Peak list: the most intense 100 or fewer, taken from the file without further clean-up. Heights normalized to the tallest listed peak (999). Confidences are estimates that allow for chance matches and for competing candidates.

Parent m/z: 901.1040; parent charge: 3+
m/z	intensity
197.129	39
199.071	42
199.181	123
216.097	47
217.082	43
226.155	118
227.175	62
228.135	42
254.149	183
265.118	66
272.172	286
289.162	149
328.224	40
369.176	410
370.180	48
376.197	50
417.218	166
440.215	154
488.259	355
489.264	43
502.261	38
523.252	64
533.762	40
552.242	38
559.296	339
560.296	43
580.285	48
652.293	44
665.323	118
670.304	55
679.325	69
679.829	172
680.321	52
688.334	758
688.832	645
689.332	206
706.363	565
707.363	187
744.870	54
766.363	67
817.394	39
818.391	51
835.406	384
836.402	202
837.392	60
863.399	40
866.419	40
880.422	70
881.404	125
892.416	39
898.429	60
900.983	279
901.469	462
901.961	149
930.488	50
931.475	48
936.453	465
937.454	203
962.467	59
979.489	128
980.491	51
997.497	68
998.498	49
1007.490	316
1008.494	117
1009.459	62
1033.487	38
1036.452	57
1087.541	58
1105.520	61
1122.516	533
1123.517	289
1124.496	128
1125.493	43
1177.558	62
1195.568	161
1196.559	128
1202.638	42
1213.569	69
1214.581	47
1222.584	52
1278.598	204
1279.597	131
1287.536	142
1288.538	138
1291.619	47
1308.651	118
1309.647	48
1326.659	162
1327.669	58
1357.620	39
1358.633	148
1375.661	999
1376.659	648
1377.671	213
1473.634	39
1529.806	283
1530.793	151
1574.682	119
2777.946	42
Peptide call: YTFGTINTVSEIPGVDATEFAAQNR
ID confidence: 99%
Formula: C119H181N31O41; Precursor error: -4.8 ppm; Share of listed intensity explained: 70%; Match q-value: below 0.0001; Residues the ladder does not order: Y1-T2, F3-T8, S10-E11, G14-V15, N24-R25
Explained peaks: 199.071 int. SE-18, 216.097 int. NT, 217.082 int. SE, 228.135 int. IN, 254.149 int. PGV, 265.118 b2, 289.162 y2, 369.176 int. PGVD, 370.180 int. PGVD isotope, 417.218 y3, 440.215 int. PGVDA, 488.259 y4, 489.264 y4 isotope, 552.242 b5-18, 559.296 y5, 560.296 y5 isotope, 665.323 b6-18, 679.325 y13-18^2, 688.334 y13^2, 688.832 y13^2 isotope, 689.332 y13^2 2nd isotope, 706.363 y6, 707.363 y6 isotope, 744.870 y14^2, 817.394 y7-18, 835.406 y7, 880.422 b8-18, 881.404 b8-17, 898.429 b8, 936.453 y8, 937.454 y8 isotope, 979.489 b9-18, 980.491 b9-18 isotope, 997.497 b9, 998.498 b9 isotope, 1007.490 y9, 1008.494 y9 isotope, 1122.516 y10, 1123.517 y10 isotope, 1195.568 b11-18, 1213.569 b11, 1214.581 b11 isotope, 1278.598 y12, 1279.597 y12 isotope, 1308.651 b12-18, 1309.647 b12-18 isotope, 1326.659 b12, 1327.669 b12 isotope, 1358.633 y13-17, 1375.661 y13, 1376.659 y13 isotope, 1377.671 y13 2nd isotope

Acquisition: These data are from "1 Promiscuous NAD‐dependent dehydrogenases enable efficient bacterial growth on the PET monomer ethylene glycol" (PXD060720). The sample analysed here came from Paracoccus denitrificans SD1. Recorded for this sample: material: cells. Digest: trypsin. How were the spectra acquired? On Orbitrap Exploris 480, using HCD.